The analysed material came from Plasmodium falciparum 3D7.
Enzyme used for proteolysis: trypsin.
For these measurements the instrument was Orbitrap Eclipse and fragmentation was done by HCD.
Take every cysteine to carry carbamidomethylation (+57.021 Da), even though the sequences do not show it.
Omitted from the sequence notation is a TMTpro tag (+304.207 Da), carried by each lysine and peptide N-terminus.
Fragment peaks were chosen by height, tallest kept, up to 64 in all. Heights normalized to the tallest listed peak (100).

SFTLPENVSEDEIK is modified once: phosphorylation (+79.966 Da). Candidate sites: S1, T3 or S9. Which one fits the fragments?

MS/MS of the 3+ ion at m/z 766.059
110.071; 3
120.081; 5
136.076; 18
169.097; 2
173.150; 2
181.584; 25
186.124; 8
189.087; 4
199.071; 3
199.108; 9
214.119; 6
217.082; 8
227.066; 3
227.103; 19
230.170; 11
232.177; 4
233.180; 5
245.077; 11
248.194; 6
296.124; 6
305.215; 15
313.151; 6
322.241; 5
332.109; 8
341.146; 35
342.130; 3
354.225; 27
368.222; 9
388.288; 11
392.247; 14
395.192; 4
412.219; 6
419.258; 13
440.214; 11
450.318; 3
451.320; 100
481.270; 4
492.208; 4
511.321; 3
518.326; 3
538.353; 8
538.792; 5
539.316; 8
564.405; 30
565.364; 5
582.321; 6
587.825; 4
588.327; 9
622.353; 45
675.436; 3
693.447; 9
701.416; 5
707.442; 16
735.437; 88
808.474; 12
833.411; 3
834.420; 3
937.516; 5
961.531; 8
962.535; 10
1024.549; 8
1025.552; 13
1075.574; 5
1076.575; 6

The modification sits at T3, so the peptide is SFT[+79.9663]LPENVSEDEIK. Supporting ion data: b1+ at 392.247 and b2+ at 539.316. Fit: T3, not S1. The signal assigned to b4+ at 833.411 and y6+ at 1024.549 is compatible with T3 and not with S9.

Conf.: high, 99%
Fragment ions:
| m/z | ion |
|---|---|
| 451.320 | y1+ |
| 735.437 | b4-H3PO4+ |
| 622.353 | b3-H3PO4+ |
| 341.146 | internal-PEN |
| 564.405 | y2+ |
| 227.103 | internal-PE |
| 305.215 | intact tag |
| 392.247 | b1+ |
| 808.474 | y4+ |
| 245.077 | internal-ED |
| 440.214 | internal-PENV |
| 199.108 | internal-PE-CO |
| 693.447 | y3+ |
| 332.109 | internal-SED |
| 539.316 | b2+ |
| 1024.549 | y6+ |
| 217.082 | internal-SE |
| 186.124 | internal-NV-CO |
| 961.531 | b6-H3PO4+ |
| 214.119 | internal-NV |
| 120.081 | imm F |
| 937.516 | y5+ |
| 1075.574 | b7-H3PO4+ |
| 189.087 | internal-SE-CO |
| 675.436 | y3-H2O+ |
| 199.071 | internal-SE-H2O |
| 227.066 | internal-ED-H2O |
| 833.411 | b4+ |
| 511.321 | a2+ |